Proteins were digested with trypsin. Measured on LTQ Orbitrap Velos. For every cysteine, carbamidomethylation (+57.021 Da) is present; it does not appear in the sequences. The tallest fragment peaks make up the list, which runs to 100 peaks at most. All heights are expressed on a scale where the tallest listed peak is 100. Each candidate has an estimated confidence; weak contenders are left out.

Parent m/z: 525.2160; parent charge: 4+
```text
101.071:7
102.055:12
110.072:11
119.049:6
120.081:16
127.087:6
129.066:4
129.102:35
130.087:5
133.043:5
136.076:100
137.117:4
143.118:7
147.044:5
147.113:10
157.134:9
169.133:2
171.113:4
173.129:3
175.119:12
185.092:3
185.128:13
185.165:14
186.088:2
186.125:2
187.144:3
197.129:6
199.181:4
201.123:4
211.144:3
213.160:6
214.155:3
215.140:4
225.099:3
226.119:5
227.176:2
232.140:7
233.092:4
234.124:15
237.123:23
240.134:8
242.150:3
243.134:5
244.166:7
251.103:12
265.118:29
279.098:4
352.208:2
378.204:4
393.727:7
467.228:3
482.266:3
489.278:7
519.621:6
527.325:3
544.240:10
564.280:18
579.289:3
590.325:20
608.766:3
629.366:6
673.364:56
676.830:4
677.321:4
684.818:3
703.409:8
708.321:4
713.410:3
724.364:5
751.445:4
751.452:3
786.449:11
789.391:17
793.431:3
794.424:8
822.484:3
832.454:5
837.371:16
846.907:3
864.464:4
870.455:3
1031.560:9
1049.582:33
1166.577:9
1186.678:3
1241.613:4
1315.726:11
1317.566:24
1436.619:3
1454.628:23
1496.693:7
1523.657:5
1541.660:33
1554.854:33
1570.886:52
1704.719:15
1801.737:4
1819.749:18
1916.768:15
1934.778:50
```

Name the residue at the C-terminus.
R, arginine.

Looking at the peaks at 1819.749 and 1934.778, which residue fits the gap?
They sit 115.029 apart, and that matches aspartate (D) (residue mass 115.027).

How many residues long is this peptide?
16 residues in total.

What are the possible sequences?
YDDYSHTEYRDYEEGR [0.99]

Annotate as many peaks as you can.
175.119 → y1
232.140 → y2
544.240 → y8++
608.766 → y9++
1317.566 → y10
1454.628 → y11
1541.660 → y12
1704.719 → y13
1819.749 → y14
1934.778 → y15
279.098 → b2
1436.619 → y11-H2O
1523.657 → y12-H2O
1801.737 → y14-H2O
1916.768 → y15-H2O
251.103 → a2
102.055 → immonium E
110.072 → immonium H
136.076 → immonium Y

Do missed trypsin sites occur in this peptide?
1, C-terminal to R10.

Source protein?
Periphilin 1 (PPHLN1, A0A1D5NZJ2), residues 59 to 74 (not unique: other genes encoding it, 1).